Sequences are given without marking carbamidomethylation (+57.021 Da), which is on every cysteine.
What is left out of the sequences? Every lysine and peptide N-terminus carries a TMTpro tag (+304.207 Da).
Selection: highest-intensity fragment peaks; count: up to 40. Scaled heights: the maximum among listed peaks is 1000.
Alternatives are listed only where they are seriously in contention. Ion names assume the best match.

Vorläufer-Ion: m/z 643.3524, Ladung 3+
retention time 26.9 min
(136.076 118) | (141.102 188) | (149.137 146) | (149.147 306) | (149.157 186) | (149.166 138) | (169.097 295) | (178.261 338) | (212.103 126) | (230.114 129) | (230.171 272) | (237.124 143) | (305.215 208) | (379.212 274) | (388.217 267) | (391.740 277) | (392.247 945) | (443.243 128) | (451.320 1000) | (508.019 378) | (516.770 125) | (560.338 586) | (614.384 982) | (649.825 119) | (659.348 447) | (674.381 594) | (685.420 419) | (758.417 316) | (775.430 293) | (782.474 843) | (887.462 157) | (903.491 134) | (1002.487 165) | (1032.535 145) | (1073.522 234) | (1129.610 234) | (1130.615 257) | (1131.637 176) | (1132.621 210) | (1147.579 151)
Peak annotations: {"451.320": "y1", "614.384": "y2", "685.420": "y3", "782.474": "y4", "391.740": "y4++", "392.247": "b1", "560.338": "b3", "674.381": "b4", "775.430": "b5", "903.491": "b6", "1032.535": "b7", "141.102": "internal-PA-CO", "169.097": "internal-PA", "212.103": "internal-NP", "230.114": "internal-TQ", "136.076": "Y immonium", "305.215": "cleaved tag"}
First choice: SPANTQENPAYK [99%]
Modified residues: only the fixed ones | Formula: C72[13C]14H136N18[15N]4O27 | Organism: Mus musculus | Observed mass: 1927.035 Da | Stretches of unproven order: P2-A3

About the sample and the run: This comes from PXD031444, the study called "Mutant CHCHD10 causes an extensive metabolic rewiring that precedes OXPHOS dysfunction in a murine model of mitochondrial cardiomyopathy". The material is from Mus musculus. Sample conditions: material: heart. The protein sample was treated with trypsin for digestion. For these measurements the instrument was Orbitrap Fusion Lumos and fragmentation was done by HCD.